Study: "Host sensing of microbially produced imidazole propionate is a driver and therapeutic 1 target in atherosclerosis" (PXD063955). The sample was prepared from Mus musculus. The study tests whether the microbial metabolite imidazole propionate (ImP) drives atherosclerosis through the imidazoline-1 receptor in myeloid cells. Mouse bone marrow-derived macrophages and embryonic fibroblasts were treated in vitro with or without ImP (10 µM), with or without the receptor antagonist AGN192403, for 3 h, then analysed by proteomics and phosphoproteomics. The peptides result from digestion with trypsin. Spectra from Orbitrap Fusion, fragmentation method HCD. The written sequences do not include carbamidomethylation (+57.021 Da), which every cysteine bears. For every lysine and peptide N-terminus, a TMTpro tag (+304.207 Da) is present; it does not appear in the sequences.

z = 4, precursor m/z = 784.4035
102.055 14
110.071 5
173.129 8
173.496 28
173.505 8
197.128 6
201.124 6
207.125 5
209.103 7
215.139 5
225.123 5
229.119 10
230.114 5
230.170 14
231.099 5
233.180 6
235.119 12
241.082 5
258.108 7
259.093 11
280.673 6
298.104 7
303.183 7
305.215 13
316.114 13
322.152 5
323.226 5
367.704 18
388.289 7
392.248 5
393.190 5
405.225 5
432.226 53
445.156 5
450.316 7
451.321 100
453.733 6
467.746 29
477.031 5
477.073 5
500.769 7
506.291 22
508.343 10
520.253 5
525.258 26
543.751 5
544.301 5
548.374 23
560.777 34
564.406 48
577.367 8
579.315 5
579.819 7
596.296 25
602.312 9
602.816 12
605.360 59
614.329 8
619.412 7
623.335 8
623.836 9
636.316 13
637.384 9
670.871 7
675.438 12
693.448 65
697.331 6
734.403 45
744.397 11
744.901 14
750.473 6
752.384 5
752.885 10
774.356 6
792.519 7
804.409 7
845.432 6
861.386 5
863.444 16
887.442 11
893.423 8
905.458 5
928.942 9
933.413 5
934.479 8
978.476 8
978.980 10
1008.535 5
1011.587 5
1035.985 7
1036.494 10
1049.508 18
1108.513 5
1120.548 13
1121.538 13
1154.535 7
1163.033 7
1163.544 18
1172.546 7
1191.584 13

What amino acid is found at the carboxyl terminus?
Lysine (K).

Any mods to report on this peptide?
The answer is no.

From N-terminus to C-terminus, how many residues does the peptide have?
Its length is 25 residues.

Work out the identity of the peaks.
451.321 y1 +K; 564.406 y2 +L; 693.448 y3 +E; 792.519 y4 +V; 392.248 b1 +S; 506.291 b2 +N; 605.360 b3 +V; 734.403 b4 +E; 863.444 b5 +E; 934.479 b6 +A; 1049.508 b7 +D; 1120.548 b8 +A; 1191.584 b9 +A; 893.423 b15^2; 928.942 b16^2 +A; 978.476 b17^2 +V; 1035.985 b18^2 +D; 675.438 y3-H2O; 845.432 b5-H2O; 1163.033 b21-H2O^2; 1163.544 b21-NH3^2; 577.367 a3; 173.129 int(TV-CO); 201.124 int(TV); 207.125 int(PH-CO); 209.103 int(HA); 229.119 int(VE); 230.114 int(AAS); 231.099 int(EE-CO); 235.119 int(PH); 241.082 int(EE-H2O); 258.108 int(ADA); 259.093 int(EE); 298.104 int(EAD-H2O); 316.114 int(EAD); 322.152 int(SPH); 393.190 int(ASPH); 405.225 int(PHAV); 445.156 int(EEAD); 520.253 int(PHAVD); 102.055 immonium E; 110.071 immonium H; 305.215 whole tag; 978.980 b17^2 iso1; 1036.494 b18^2 iso1

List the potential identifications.
1) SNVEEADAAMAASPHAVDGNTVELK	secure, 99%

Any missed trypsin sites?
The peptide contains none.

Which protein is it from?
Heterogeneous nuclear ribonucleoprotein A0 (Hnrnpa0, Q9CX86), residues 56 to 80.

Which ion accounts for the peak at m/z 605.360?
The signal at m/z 605.360 corresponds to b3, namely the first 3 residues (SNV), charge 1+.

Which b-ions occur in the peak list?
b1, b2, b3, b4, b5, b6, b7, b8, b9, b15, b16, b17 and b18.